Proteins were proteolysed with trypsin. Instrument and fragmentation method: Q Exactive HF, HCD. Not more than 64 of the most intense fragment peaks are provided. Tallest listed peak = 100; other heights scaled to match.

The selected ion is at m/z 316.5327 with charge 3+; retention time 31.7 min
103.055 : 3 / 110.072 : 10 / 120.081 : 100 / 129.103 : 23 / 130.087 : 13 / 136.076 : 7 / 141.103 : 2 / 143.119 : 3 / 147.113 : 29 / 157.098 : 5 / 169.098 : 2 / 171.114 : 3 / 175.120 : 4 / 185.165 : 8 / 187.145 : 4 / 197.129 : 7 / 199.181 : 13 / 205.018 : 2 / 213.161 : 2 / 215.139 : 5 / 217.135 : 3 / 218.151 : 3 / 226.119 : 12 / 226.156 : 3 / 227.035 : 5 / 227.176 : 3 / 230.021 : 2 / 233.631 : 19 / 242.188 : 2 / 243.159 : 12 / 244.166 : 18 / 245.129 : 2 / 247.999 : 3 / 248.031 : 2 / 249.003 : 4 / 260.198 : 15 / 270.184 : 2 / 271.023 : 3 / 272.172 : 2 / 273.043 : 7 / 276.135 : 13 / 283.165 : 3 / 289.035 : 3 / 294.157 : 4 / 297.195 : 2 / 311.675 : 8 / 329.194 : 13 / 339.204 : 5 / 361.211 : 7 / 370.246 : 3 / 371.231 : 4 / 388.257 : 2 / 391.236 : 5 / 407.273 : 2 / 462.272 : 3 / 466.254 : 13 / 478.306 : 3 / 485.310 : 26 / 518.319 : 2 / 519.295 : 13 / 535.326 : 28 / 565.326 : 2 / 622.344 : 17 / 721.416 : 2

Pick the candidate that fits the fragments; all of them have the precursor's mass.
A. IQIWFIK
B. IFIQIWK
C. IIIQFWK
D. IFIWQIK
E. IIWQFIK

IIWQFIK, choice E. Count of matched b and y ions: 3 for A, 1 for B, 4 for C, 3 for D and 7 for E.

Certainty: 0.90
Explained peaks:
ion	m/z
F immonium	120.081
y1-H2O+	129.103
y1-NH3+	130.087
y1+	147.113
a2+	199.181
b2+	227.176
y2-H2O+	242.188
y2+	260.198
y5++	361.211
y3+	407.273
y4+	535.326
y5+	721.416